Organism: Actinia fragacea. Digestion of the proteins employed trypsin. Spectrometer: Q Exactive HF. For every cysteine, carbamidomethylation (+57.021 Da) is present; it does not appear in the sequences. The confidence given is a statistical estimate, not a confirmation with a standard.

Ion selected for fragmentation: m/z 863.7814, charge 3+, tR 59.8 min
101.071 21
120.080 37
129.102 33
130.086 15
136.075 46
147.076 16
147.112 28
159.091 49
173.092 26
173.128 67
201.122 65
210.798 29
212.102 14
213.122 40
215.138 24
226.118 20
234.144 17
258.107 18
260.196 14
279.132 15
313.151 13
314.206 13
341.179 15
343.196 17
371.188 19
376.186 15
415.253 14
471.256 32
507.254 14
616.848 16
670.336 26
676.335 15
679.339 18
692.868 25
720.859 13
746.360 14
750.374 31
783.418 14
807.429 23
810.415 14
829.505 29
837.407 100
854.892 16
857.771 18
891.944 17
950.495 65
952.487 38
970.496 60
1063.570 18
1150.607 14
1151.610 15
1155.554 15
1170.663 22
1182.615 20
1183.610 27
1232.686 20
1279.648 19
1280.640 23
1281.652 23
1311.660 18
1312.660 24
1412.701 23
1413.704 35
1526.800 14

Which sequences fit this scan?
EAGLVSHIYPDKESLISAATAMASK
P(correct): 0.99
Also possible: none found

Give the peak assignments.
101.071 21 unknown
120.080 37 unknown
129.102 33 y1-H2O
130.086 15 y1-NH3
136.075 46 immonium Y
147.076 16 unknown
147.112 28 y1
159.091 49 unknown
173.092 26 a2
173.128 67 unknown
201.122 65 unknown
210.798 29 unknown
212.102 14 unknown
213.122 40 unknown
215.138 24 unknown
226.118 20 unknown
234.144 17 y2
258.107 18 b3
260.196 14 unknown
279.132 15 unknown
313.151 13 unknown
314.206 13 SLI internal
341.179 15 PDK internal
343.196 17 a4
371.188 19 b4
376.186 15 unknown
415.253 14 unknown
471.256 32 unknown
507.254 14 y5
616.848 16 unknown
670.336 26 PDKESL internal
676.335 15 b7-H2O
679.339 18 y7
692.868 25 unknown
720.859 13 unknown
746.360 14 unknown
750.374 31 y8
783.418 14 unknown
807.429 23 b8
810.415 14 y16²⁺
829.505 29 unknown
837.407 100 y9
854.892 16 unknown
857.771 18 parent-H2O³⁺
891.944 17 y17²⁺
950.495 65 y10
952.487 38 b9-H2O
970.496 60 b9
1063.570 18 y11
1150.607 14 y12
1151.610 15 y12+i
1155.554 15 unknown
1170.663 22 unknown
1182.615 20 unknown
1183.610 27 unknown
1232.686 20 unknown
1279.648 19 y13
1280.640 23 unknown
1281.652 23 unknown
1311.660 18 unknown
1312.660 24 unknown
1412.701 23 unknown
1413.704 35 unknown
1526.800 14 unknown

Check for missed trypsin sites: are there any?
1 found, after K12.

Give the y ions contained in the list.
y1, y2, y5, y7, y8, y9, y10, y11, y12, y13, y16 and y17.

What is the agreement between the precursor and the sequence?
The theoretical m/z is 863.7791, which gives an error of +2.6 ppm.